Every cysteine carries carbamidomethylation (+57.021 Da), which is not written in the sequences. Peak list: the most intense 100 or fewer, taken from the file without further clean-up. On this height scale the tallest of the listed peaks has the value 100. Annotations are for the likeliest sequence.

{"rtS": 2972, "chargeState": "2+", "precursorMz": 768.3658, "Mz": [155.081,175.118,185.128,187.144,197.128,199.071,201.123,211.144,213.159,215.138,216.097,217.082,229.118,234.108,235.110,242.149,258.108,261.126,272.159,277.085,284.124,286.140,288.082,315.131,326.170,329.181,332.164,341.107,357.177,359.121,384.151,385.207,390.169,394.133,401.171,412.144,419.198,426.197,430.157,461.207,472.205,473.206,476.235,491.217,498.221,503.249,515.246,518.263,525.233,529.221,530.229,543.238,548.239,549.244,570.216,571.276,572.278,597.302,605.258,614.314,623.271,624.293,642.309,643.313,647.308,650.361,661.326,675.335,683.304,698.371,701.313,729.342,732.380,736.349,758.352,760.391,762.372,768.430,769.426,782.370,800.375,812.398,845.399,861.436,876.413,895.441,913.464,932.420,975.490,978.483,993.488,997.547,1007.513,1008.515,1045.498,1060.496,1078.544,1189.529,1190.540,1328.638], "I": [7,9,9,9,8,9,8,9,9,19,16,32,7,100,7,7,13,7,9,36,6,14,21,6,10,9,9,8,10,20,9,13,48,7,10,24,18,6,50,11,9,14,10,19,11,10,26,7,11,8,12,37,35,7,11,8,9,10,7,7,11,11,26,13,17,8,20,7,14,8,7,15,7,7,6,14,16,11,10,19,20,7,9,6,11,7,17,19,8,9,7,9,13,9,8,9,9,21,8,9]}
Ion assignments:
m/z 234.108: y2
m/z 476.235: y4
m/z 623.271: y5
m/z 736.349: y6
m/z 993.488: y9
m/z 258.108: b3
m/z 315.131: b4
m/z 430.157: b5
m/z 543.238: b6
m/z 642.309: b7
m/z 729.342: b8
m/z 800.375: b9
m/z 913.464: b10
m/z 1060.496: b11
m/z 1189.529: b12
m/z 216.097: y2-H2O
m/z 217.082: y2-NH3
m/z 329.181: y3-H2O
m/z 605.258: y5-H2O
m/z 876.413: y8-H2O
m/z 975.490: y9-H2O
m/z 412.144: b5-H2O
m/z 525.233: b6-H2O
m/z 624.293: b7-H2O
m/z 782.370: b9-H2O
m/z 515.246: a6
m/z 614.314: a7
m/z 272.159: SAI internal
m/z 286.140: GDI internal
m/z 288.082: DGD internal
m/z 332.164: AIM[Oxidation] internal
m/z 359.121: ADGD internal
m/z 385.207: GDIV internal
m/z 390.169: IM[Oxidation]E internal
m/z 419.198: SAIM[Oxidation] internal
m/z 461.207: AIM[Oxidation]E internal
m/z 491.217: M[Oxidation]ELT internal
m/z 503.249: IM[Oxidation]EL internal
m/z 235.110: y2 isotope
m/z 643.313: b7 isotope
m/z 1190.540: b12 isotope
Best candidate: AADGDIVSAIM[Oxidation]ELTN - secure, 99%
Formula: C63H106N16O26S | Calculated monoisotopic mass: 1534.7185 Da | Explained intensity: 55% | Backbone bonds with an ion: 11 of 14 | Observed mass: 1534.717 Da

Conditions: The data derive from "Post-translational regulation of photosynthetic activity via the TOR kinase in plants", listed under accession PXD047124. Species sampled: Nicotiana benthamiana. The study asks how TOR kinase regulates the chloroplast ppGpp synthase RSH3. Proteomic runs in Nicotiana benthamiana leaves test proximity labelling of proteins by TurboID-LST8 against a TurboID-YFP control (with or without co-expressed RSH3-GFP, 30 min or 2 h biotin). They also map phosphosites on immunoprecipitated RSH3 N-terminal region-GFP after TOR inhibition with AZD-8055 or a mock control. Experimental condition: material: leaf; treatment: biotin labelling; extract: streptavidin enrichment of biotinylated proteins. Digestion: trypsin. MS2 spectra: HCD, acquired on Q Exactive.